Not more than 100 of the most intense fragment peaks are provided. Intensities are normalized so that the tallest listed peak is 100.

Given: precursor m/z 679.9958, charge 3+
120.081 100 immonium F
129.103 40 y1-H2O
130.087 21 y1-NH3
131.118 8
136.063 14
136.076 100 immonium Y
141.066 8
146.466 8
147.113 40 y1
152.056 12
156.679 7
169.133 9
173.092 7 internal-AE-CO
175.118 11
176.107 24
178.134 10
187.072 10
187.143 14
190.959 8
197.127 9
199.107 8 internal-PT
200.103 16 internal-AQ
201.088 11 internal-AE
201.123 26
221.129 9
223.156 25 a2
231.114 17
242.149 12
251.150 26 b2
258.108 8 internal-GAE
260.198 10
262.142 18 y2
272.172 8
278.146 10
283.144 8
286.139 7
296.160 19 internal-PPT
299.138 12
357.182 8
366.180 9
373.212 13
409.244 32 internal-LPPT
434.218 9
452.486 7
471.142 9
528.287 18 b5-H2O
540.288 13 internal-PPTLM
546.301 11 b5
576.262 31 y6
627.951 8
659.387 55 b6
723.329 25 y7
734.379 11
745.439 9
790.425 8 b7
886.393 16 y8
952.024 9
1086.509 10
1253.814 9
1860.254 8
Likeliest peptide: HLPPTLMAQYYFGGAEDK
Confidence: 99%
Modifications: none | Elemental formula: C94H136N22O27S | Theoretical neutral mass: 2036.9666 Da | Explained intensity: 63% | Order taken from the database: H1-L2, P3-T5, A8-Y10, G13-E16

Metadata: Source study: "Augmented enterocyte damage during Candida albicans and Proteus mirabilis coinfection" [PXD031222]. Species in the dataset: Candida albicans and Proteus mirabilis HI4320. Sample conditions: strain: HI4320; medium: KBM cell culture medium; treatment: none (unconditioned medium); time: 5 h. Peptides were generated by digestion with trypsin. The instrument in this experiment was Q Exactive HF.